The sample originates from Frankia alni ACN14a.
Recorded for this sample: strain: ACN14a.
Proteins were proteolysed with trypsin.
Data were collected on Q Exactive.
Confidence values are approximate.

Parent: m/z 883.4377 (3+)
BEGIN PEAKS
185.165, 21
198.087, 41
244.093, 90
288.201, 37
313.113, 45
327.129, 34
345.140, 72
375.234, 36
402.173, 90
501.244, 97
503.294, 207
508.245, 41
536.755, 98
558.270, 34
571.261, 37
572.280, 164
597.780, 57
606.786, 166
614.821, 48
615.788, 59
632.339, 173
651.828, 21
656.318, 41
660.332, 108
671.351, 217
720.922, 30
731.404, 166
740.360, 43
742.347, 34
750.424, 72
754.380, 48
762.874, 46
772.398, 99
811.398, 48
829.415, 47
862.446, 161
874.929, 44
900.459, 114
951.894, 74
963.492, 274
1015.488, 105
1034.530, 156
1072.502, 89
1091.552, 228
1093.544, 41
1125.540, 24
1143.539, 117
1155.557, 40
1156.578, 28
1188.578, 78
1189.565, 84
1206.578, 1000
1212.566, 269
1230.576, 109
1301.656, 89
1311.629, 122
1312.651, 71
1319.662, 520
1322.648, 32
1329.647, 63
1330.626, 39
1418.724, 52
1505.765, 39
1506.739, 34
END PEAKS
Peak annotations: 1206.578 (y12), 1319.662 (y13), 963.492 (y9), 1212.566 (b13-H2O), 1091.552 (y11), 671.351 (b6), 503.294 (y5), 632.339 (y6), 606.786 (b13-H2O^2), 731.404 (y7), 572.280 (b5), 862.446 (y8), 1034.530 (y10), 1311.629 (b14-H2O), 1143.539 (b12), 900.459 (b9), 1230.576 (b13), 660.332 (y13^2), 1015.488 (b10), 772.398 (b7), 536.755 (b11^2), 501.244 (b4), 402.173 (b3), 244.093 (internal-GAD), 1072.502 (b11), 1301.656 (y13-H2O), 1189.565 (y12-NH3), 1188.578 (y12-H2O), 345.140 (internal-TGAD), 1329.647 (b14), 615.788 (b13^2), 1418.724 (y14), 811.398 (b8-H2O), 754.380 (b7-H2O), 829.415 (b8), 874.929 (y18^2), 656.318 (b14-H2O^2), 508.245 (b10^2), 1505.765 (y15), 375.234 (y3), 1125.540 (b12-H2O), 651.828 (y13-NH3^2)
Best match: YTHVAVTGADGASVIN(deam)GATMVEGATVR, probability 99%
Mods: deamidation on N16
Chemical formula: C112H182N32O40S
Calculated monoisotopic mass: 2647.2912 Da
Mass error: +0.0 ppm
Species: Frankia alni
Measured neutral mass: 2647.291 Da
Order not shown by the fragments: Y1-H3, G23-A24, T25-R27